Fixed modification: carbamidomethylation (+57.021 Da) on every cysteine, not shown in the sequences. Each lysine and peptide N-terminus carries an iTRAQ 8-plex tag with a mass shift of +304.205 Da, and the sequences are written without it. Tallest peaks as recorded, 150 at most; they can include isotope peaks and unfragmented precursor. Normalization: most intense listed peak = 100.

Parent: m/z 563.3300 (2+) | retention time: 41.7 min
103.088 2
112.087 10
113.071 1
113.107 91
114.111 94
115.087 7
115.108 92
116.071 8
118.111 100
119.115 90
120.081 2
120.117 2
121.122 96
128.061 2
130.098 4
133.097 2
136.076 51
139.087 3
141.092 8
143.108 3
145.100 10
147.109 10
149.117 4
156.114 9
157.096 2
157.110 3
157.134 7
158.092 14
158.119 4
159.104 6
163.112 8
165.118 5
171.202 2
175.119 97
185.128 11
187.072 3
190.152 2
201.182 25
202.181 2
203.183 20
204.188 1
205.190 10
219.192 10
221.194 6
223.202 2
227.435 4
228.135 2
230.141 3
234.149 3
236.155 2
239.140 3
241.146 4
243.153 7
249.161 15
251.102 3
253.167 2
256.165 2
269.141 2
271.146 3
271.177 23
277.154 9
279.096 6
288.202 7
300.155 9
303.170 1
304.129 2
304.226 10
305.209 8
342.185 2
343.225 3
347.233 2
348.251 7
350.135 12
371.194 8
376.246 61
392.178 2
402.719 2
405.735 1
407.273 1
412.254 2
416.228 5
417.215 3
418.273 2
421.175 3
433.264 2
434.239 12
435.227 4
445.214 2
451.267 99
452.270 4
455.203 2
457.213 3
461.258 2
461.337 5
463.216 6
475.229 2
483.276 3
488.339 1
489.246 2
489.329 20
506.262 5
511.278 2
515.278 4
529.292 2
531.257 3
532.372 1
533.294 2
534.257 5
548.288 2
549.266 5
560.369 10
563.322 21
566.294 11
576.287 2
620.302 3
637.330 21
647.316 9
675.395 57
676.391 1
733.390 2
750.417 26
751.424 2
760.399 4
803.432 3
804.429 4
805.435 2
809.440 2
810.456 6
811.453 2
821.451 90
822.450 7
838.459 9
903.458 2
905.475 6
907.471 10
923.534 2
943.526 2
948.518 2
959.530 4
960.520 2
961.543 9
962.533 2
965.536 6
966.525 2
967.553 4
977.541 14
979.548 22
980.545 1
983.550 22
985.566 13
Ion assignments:
- y1 +R, 175.119
- y2 +I, 288.202
- y3 +Y, 451.267
- y4 +D, 566.294
- y5 +A, 637.330
- y6 +L, 750.417
- b1 +A, 376.246
- b2 +L, 489.329
- b3 +A, 560.369
- b4 +D, 675.395
- b5 +Y, 838.459
- y1-NH3, 158.092
- y2-NH3, 271.177
- y3-NH3, 434.239
- y4-H2O, 548.288
- y4-NH3, 549.266
- y5-NH3, 620.302
- y6-NH3, 733.390
- a1, 348.251
- a2, 461.337
- a3, 532.372
- internal LA-CO, 157.134
- internal LA, 185.128
- internal AD, 187.072
- internal YI-CO, 249.161
- internal DY-CO, 251.102
- internal YI, 277.154
- internal DY, 279.096
- internal LAD, 300.155
- internal ADY, 350.135
- internal DYI, 392.178
- internal LADY, 463.216
- immonium R-NH3, 112.087
- immonium Y, 136.076
- reporter, 113.107
- reporter, 114.111
- reporter, 115.108
- reporter, 118.111
- reporter, 119.115
- reporter, 120.117
- reporter, 121.122
- y3 isotope, 452.270
- y6 isotope, 751.424
Candidate: ALADYIR, probability 50%; alternatively AIADYLR, probability 50%
Observed mass: 1124.645 Da

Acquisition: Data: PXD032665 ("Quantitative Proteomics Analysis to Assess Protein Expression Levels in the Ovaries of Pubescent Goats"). Sampled organism(s): Capra hircus. Sample conditions: strain: Anhui white goat; material: ovary; itraq mix: prepubertal and pubertal ovaries. The digesting enzyme was trypsin. Data were collected on Q Exactive HF.